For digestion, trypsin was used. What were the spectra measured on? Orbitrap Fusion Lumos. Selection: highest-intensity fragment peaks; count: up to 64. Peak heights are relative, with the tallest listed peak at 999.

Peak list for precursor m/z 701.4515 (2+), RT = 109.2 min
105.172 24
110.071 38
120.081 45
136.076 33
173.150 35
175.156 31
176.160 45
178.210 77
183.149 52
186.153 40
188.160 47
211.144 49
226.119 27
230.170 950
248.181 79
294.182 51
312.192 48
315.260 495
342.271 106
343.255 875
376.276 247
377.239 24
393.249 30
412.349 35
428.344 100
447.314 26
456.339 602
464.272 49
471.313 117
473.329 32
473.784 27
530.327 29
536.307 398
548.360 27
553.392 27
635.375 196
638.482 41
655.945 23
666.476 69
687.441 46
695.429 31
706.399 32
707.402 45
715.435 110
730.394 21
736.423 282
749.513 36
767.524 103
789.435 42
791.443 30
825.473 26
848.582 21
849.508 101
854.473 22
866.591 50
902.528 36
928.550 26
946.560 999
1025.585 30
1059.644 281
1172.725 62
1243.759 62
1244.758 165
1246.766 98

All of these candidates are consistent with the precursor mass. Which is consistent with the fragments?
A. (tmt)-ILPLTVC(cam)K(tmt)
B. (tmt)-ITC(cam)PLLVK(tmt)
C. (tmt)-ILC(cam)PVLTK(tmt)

A

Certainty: 0.99
Assigned peaks: 183.149 is int LP-CO; 211.144 is int LP; 230.170 is tag ion; 294.182 is int PLT-H2O; 312.192 is int PLT; 315.260 is a1; 343.255 is b1; 376.276 is y1; 428.344 is a2; 456.339 is b2; 473.784 is y6++; 530.327 is y7++; 536.307 is y2; 553.392 is b3; 635.375 is y3; 638.482 is a4; 666.476 is b4; 736.423 is y4; 749.513 is b5-H2O; 767.524 is b5; 848.582 is b6-H2O; 849.508 is y5; 866.591 is b6; 928.550 is y6-H2O; 946.560 is y6; 1059.644 is y7